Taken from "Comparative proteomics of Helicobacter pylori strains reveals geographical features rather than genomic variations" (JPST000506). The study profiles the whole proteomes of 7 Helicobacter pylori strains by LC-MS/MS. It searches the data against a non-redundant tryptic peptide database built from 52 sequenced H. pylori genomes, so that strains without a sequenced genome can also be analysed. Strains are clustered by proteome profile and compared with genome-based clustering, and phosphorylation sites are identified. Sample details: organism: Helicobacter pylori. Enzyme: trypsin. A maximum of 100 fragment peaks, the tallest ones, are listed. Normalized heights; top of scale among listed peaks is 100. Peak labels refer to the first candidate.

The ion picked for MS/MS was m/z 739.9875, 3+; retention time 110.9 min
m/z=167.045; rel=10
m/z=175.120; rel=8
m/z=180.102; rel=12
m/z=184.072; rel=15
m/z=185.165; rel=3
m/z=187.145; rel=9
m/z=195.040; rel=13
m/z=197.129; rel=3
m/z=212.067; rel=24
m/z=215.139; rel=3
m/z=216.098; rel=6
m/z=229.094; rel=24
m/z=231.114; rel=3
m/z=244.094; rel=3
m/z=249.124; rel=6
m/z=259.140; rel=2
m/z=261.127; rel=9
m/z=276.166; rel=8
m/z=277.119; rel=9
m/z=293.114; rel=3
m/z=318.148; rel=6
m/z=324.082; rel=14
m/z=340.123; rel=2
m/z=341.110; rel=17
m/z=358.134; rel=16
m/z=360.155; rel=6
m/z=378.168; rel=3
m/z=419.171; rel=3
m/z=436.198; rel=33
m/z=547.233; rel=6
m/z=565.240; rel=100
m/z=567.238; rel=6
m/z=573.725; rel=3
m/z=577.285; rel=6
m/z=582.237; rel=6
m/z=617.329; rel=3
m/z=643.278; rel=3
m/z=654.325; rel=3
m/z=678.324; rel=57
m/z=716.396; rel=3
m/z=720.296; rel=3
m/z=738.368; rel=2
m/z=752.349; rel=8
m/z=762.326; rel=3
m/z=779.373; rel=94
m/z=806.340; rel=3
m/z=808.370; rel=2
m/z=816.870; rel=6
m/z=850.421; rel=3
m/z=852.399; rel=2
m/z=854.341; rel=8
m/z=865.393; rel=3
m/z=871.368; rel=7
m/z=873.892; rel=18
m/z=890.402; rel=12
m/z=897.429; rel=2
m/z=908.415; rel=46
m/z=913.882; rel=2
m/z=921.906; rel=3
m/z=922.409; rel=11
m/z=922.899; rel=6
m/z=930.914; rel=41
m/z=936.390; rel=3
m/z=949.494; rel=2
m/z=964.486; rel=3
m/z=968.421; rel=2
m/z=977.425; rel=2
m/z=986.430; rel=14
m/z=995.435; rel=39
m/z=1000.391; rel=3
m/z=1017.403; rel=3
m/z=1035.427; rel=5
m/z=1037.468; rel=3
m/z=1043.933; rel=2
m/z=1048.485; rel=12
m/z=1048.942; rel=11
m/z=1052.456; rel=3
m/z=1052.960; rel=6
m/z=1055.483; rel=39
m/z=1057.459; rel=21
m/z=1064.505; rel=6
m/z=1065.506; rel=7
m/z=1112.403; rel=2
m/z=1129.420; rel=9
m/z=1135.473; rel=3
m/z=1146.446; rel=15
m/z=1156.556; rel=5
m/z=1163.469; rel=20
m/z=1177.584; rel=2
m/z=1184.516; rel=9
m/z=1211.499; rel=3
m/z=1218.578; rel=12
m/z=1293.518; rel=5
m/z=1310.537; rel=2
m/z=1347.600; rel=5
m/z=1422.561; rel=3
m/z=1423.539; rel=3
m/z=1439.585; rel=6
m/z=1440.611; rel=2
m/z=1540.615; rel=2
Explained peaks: y1 +R = 175.120; y2 +T = 276.166; y3 +C[Carbamidomethyl] = 436.198; y4 +E = 565.240; y5 +I = 678.324; y6 +T = 779.373; y7 +E = 908.415; y8 +F = 1055.483; y9 +E = 1184.516; y10 +Y = 1347.600; y11++ +R = 752.349; y12++ +E = 816.870; y13++ +N = 873.892; y14++ +N = 930.914; y15++ +E = 995.435; y16++ +N = 1052.456; b2 +NN = 229.094; b3 +E = 358.134; b7 = 871.368; b9 +YE = 1163.469; b9++ = 582.237; b10 +F = 1310.537; b11 +E = 1439.585; b11++ = 720.296; y2-NH3 = 259.140; y3-NH3 = 419.171; y4-H2O = 547.233; y7-H2O = 890.402; y8-H2O = 1037.468; y14-H2O++ = 921.906; y14-NH3++ = 922.409; y15-H2O++ = 986.430; y16-NH3++ = 1043.933; b2-NH3 = 212.067; b3-H2O = 340.123; b3-NH3 = 341.110; b7-NH3 = 854.341; b8-NH3 = 1017.403; b9-NH3 = 1146.446; b9-NH3++ = 573.725; b10-NH3 = 1293.518; b11-NH3 = 1422.561; a9 = 1135.473; TI-CO internal = 187.145; TI-H2O internal = 197.129; TI internal = 215.139; NE-CO internal = 216.098; NE internal = 244.094; EF-CO internal = 249.124; EF internal = 277.119; YE internal = 293.114; FET-H2O internal = 360.155; FET internal = 378.168; y16++ isotope = 1052.960
Sequences that fit:
#1 NNENNERYEFETIEC[Carbamidomethyl]TR (99%)
PTMs: carbamidomethylation on C15
Monoisotopic mass: 2216.9393 Da
Matched intensity: 76%
Precursor neutral mass: 2216.941 Da
Termini: one end was not made by the enzyme